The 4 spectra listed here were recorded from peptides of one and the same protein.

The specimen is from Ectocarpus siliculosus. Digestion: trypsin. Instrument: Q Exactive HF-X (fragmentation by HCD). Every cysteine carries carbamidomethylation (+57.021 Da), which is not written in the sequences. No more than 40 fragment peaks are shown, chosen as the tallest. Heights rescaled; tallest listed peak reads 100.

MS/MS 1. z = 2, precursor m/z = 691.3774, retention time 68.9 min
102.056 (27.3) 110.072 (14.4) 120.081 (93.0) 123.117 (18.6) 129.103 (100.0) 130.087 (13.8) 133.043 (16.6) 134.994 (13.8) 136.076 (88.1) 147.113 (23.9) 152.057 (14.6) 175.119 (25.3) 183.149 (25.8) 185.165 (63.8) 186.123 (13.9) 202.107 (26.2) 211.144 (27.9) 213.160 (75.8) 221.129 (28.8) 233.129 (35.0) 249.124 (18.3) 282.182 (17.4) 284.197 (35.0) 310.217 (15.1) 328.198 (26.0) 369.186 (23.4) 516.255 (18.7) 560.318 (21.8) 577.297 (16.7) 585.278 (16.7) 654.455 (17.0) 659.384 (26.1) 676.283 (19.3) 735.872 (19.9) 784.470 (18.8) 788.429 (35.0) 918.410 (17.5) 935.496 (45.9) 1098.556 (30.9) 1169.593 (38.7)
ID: VLAYFEVVNTAR (confidence 0.99)
Peak labels: [(102.056, "imm(E)"), (120.081, "imm(F)"), (136.076, "imm(Y)"), (175.119, "y1"), (185.165, "a2"), (213.160, "b2"), (284.197, "b3"), (560.318, "y5"), (659.384, "y6"), (788.429, "y7"), (935.496, "y8"), (1098.556, "y9"), (1169.593, "y10")]

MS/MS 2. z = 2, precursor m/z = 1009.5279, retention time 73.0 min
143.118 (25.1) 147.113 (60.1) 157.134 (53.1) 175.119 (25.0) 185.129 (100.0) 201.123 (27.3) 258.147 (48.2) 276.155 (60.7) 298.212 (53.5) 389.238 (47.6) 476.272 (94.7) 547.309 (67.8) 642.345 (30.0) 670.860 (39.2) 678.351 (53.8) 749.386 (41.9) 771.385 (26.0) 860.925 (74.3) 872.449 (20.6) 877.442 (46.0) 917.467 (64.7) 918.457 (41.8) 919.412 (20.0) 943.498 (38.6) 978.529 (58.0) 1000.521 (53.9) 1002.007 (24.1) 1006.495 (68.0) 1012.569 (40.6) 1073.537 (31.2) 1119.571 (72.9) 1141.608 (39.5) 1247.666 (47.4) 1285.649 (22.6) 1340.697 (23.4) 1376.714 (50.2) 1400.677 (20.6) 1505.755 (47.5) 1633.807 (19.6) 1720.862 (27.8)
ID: ALLSQEEKLEQAMASLEK (confidence 0.99)
Peak labels: [(147.113, "y1"), (157.134, "a2"), (185.129, "b2"), (201.123, "int(LS)"), (258.147, "y2-18"), (276.155, "y2"), (298.212, "b3"), (389.238, "y3"), (476.272, "y4"), (547.309, "y5"), (642.345, "b6"), (670.860, "b12(2+)"), (678.351, "y6"), (749.386, "y7"), (771.385, "b7"), (860.925, "y15(2+)"), (877.442, "y8"), (917.467, "y16(2+)"), (1000.521, "precursor-18(2+)"), (1006.495, "y9"), (1012.569, "b9"), (1119.571, "y10"), (1141.608, "b10"), (1247.666, "y11"), (1340.697, "b12"), (1376.714, "y12"), (1505.755, "y13"), (1633.807, "y14")]

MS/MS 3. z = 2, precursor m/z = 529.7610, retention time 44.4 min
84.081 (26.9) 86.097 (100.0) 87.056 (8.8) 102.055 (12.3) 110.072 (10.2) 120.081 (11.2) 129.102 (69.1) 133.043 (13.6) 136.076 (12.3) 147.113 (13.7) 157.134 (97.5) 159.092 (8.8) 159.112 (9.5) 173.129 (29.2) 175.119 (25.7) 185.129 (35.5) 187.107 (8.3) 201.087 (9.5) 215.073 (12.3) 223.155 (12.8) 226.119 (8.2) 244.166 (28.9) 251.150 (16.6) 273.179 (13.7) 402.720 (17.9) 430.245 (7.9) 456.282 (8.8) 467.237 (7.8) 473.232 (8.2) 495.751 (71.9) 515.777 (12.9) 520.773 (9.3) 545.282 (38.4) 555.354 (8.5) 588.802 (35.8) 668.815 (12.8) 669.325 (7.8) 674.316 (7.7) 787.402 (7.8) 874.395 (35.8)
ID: AIAEEDWPK (confidence 0.99)
Peak labels: [(84.081, "imm(K-17)"), (86.097, "imm(L/I)"), (102.055, "imm(E)"), (129.102, "y1-18"), (147.113, "y1"), (157.134, "a2"), (159.092, "imm(W)"), (185.129, "b2"), (201.087, "int(AE)"), (244.166, "y2"), (430.245, "y3"), (674.316, "y5"), (874.395, "y7")]

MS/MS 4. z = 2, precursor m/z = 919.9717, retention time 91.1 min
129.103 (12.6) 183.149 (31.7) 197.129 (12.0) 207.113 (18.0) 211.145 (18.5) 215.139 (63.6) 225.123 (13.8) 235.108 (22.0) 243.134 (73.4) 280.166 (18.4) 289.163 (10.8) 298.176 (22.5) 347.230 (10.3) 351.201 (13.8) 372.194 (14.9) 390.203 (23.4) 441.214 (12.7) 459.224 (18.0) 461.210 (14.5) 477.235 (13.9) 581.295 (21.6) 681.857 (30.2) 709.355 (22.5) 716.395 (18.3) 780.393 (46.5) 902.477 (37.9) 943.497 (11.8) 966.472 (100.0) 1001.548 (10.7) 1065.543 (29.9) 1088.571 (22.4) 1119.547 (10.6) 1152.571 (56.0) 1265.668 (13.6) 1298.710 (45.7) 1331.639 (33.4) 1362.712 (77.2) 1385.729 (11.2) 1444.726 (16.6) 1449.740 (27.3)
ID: ELFSPLSVWAQSM[Oxidation]SIK (confidence 0.99)
Peak labels: [(129.103, "y1-18"), (183.149, "int(PL-28)"), (207.113, "int(FS-28)"), (211.145, "int(PL)"), (215.139, "a2"), (225.123, "b2-18"), (235.108, "int(FS)"), (243.134, "b2"), (280.166, "int(SPL-18)"), (298.176, "int(SPL)"), (347.230, "y3"), (372.194, "b3-18"), (390.203, "b3"), (459.224, "b4-18"), (477.235, "b4"), (581.295, "y5"), (681.857, "y12(2+)"), (709.355, "y6"), (716.395, "y7-64"), (780.393, "y7"), (902.477, "y8-64"), (966.472, "y8"), (1001.548, "y9-64"), (1065.543, "y9"), (1088.571, "y10-64"), (1152.571, "y10"), (1265.668, "y11"), (1298.710, "y12-64"), (1362.712, "y12"), (1449.740, "y13")]
Another precursor seems to contribute: EGPIICEVQQLLGDNR (2+), giving y2 289.163, y4 461.210, y8 943.497, y11 1331.639, y12 1444.726

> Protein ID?
Uncharacterized protein (Esi_0037_0130, D8LLR8).

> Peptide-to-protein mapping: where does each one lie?
AIAEEDWPK (11-19), VLAYFEVVNTAR (20-31), ELFSPLSVWAQSMSIK (50-65), ALLSQEEKLEQAMASLEK (73-90).

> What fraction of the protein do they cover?
Sequence coverage: 55/142 residues, 39%.